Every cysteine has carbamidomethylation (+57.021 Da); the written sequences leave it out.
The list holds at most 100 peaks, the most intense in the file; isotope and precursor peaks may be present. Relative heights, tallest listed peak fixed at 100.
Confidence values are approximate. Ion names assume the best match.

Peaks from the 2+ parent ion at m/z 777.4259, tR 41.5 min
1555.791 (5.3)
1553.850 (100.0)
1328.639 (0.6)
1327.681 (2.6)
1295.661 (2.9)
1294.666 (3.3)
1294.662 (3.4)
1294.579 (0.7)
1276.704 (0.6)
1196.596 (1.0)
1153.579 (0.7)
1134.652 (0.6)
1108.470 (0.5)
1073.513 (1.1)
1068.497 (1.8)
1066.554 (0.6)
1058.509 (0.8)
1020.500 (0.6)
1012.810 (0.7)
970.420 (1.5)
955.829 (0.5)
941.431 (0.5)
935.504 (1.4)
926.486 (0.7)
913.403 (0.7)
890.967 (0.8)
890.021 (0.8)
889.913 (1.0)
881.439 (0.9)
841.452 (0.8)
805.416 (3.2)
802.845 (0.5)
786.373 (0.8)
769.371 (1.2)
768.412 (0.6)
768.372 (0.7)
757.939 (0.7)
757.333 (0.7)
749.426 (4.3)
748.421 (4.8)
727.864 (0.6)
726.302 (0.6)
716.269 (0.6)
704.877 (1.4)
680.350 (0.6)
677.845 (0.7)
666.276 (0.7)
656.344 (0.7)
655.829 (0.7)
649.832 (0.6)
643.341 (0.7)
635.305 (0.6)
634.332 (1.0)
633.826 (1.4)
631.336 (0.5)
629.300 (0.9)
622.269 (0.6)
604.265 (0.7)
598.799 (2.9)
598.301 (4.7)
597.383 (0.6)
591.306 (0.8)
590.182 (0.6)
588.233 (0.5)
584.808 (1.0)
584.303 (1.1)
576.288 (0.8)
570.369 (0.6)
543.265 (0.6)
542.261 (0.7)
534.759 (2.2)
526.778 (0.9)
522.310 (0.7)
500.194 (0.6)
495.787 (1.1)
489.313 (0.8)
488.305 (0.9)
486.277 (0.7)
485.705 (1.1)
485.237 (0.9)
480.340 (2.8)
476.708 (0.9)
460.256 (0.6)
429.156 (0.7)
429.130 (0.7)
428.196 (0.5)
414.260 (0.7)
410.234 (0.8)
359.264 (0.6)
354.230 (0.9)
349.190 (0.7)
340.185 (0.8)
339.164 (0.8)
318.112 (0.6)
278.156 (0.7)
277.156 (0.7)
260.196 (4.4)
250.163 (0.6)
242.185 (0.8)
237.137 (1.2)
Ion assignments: 260.196 (y2 +LK); 359.264 (y3 +V); 488.305 (y4 +E); 805.416 (y6 +WM); 1327.681 (y11); 935.504 (b8); 1066.554 (b9 +M); 598.301 (b10^2 +E); 1294.662 (b11 +V); 242.185 (y2-H2O); 655.829 (y11-NH3^2); 768.412 (prec-H2O^2); 1553.850 (prec); 598.799 (b10^2 13C); 1295.661 (b11 13C)
Candidate peptides:
* LLPRPGDWMEVLK - high
Modifications: none | Chemical formula: C72H116N18O18S | Calculated mass: 1552.8436 Da | Mass error: -4.1 ppm | Share of listed intensity explained: 61% | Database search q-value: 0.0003 | From protein: Thiol:disulfide interchange protein DsbD (CCNA_00217, A0A0H3C693)

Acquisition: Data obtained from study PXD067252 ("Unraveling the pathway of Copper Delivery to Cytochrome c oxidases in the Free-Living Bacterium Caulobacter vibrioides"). The material is from Caulobacter vibrioides NA1000. Recorded for this sample: strain: NA1000; material: whole cells. The proteins were cleaved with trypsin. The measurements were made on timsTOF Pro.